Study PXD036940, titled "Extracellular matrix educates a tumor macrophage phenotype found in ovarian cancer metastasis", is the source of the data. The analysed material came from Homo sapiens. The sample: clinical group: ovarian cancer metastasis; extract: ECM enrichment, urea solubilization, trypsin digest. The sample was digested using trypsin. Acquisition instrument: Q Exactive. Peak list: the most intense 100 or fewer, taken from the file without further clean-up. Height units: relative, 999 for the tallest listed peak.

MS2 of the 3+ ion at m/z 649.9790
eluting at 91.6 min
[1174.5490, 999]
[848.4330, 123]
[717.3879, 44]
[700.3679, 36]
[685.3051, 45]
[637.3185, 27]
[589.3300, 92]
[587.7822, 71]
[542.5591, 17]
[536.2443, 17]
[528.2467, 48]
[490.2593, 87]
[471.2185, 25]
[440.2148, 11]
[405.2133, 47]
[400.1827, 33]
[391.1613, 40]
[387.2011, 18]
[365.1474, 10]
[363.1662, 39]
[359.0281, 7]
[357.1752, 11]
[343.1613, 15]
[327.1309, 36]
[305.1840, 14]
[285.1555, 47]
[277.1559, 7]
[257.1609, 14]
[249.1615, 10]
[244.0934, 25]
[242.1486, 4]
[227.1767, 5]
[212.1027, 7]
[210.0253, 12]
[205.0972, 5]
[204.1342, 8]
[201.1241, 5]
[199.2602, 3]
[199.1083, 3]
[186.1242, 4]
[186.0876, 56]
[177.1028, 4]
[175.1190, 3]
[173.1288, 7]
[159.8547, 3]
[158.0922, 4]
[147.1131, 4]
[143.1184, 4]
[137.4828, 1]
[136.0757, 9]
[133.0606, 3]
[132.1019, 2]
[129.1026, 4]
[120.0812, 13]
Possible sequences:
  [+43.0058]-AAVDAGFVPNDMQVGQTGK	0.85
  anything else	0.15
Elemental formula: C82H130N24O29S
Calculated monoisotopic mass: 1946.9156 Da
Precursor mass error: -0.2 ppm
Matched intensity: 87%
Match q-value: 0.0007
Taxon: Homo sapiens
Measured neutral mass: 1946.915 Da
Residues whose order the peaks leave open: A1-A2, P9-D11, G15-Q16
Assigned peaks: {"120.08": "imm(F)", "129.10": "y1-H2O", "147.11": "y1", "158.09": "a2", "177.10": "internal-GF-CO", "186.09": "b2", "186.12": "y2-H2O", "204.13": "y2", "205.10": "internal-GF", "212.10": "internal-PN", "244.09": "internal-DAG", "257.16": "a3", "285.16": "b3", "305.18": "y3", "327.13": "internal-PND", "343.16": "internal-VDAG", "357.18": "internal-AVDA", "391.16": "internal-DAGF", "400.18": "b4", "471.22": "b5", "490.26": "y5", "528.25": "b6", "587.78": "y11²⁺", "589.33": "y6", "637.32": "y12²⁺", "700.37": "y7-NH3", "717.39": "y7", "848.43": "y8", "1174.55": "y11"}